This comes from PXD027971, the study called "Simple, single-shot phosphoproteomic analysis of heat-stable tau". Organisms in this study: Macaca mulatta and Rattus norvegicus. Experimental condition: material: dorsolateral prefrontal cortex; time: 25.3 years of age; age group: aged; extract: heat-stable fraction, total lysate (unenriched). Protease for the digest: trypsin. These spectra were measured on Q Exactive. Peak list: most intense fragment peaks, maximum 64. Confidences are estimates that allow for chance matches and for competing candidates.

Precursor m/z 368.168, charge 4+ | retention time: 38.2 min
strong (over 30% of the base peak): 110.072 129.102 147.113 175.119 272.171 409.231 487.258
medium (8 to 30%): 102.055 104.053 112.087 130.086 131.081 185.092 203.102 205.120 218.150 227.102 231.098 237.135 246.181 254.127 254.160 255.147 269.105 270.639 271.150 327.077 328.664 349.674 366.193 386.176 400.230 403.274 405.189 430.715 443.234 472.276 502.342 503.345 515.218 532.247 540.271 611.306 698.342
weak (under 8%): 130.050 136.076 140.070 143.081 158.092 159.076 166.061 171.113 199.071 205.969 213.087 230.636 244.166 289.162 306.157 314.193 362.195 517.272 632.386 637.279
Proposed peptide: NRDEQESAMHPR (confidence 0.99)
Formula: C57H92N22O22S | Residues whose order the peaks leave open: N1-R2, Q5-E6
Peaks accounted for: 175.12 [y1] | 272.17 [y2] | 409.23 [y3] | 205.12 [y3²⁺] | 540.27 [y4] | 270.64 [y4²⁺] | 611.31 [y5] | 306.16 [y5²⁺] | 698.34 [y6] | 349.67 [y6²⁺] | 271.15 [b2] | 386.18 [b3] | 515.22 [b4] | 158.09 [y1-NH3] | 254.16 [y2-H2O] | 255.15 [y2-NH3] | 405.19 [y7-H2O²⁺] | 254.13 [b2-NH3] | 102.06 [imm E] | 104.05 [imm M] | 110.07 [imm H] | 112.09 [imm R-NH3]